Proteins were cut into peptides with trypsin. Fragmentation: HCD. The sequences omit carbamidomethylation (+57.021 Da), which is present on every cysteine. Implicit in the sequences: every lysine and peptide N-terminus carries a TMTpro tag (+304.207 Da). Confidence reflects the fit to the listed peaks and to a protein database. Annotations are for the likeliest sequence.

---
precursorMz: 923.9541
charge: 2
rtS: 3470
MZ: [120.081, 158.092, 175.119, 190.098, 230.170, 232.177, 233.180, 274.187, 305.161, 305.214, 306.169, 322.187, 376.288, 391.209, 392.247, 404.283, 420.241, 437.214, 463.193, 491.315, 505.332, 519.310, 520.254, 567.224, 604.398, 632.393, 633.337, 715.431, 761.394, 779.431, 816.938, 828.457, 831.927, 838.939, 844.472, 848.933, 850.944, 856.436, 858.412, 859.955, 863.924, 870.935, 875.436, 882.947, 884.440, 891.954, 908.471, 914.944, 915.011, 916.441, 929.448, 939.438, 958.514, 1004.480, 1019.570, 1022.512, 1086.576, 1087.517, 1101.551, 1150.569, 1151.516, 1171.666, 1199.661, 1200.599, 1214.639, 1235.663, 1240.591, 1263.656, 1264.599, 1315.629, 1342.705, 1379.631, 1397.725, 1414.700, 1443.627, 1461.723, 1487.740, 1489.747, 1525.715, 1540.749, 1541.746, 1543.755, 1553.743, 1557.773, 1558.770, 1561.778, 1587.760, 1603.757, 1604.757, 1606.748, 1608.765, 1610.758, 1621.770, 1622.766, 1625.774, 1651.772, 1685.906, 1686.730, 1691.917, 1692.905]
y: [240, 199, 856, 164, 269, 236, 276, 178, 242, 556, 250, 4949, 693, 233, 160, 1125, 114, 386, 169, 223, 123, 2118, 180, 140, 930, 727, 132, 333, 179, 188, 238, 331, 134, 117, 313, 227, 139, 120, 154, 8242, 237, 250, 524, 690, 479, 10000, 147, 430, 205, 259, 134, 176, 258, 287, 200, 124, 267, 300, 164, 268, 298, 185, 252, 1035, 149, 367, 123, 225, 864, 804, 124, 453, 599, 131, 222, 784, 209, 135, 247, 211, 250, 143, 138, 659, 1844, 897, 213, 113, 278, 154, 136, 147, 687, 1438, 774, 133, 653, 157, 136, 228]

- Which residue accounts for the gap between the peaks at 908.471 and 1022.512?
  Gap: 114.041 | Match: asparagine (N) | Residue mass: 114.043

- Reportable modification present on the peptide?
  Modified: yes (oxidation on M4 and oxidation on M9).

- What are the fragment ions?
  [(175.119, "y1 +R"), (322.187, "y2 +F"), (437.214, "y3 +D"), (939.438, "y7"), (1443.627, "y11"), (404.283, "b1 +V"), (519.310, "b2 +D"), (632.393, "b3 +I"), (779.431, "b4 +M(ox)"), (908.471, "b5 +E"), (1022.512, "b6 +N"), (1150.569, "b7 +Q"), (1263.656, "b8 +I"), (1525.715, "b10 +M(ox)D"), (158.092, "y1-NH3"), (305.161, "y2-NH3"), (520.254, "y4-CH4SO"), (567.224, "y4-NH3"), (633.337, "y5-CH4SO"), (761.394, "y6-CH4SO"), (875.436, "y7-CH4SO"), (1004.480, "y8-CH4SO"), (1151.516, "y9-CH4SO"), (1264.599, "y10-CH4SO"), (1379.631, "y11-CH4SO"), (715.431, "b4-CH4SO"), (844.472, "b5-CH4SO"), (958.514, "b6-CH4SO"), (1086.576, "b7-CH4SO"), (1199.661, "b8-CH4SO"), (1461.723, "b10-CH4SO"), (376.288, "a1"), (491.315, "a2"), (604.398, "a3"), (1235.663, "a8"), (891.954, "prec-CH4SO 2+"), (914.944, "prec-H2O 2+"), (120.081, "imm. F"), (305.214, "tag ion")]

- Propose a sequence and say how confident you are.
  - VDIM(ox)ENQIM(ox)DFR	confident

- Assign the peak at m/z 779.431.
  m/z 779.431 is identified as b4, representing the first 4 residues (VDIM), charge 1+.

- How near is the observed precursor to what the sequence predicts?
  +0.6 ppm, based on a calculated m/z of 923.9536.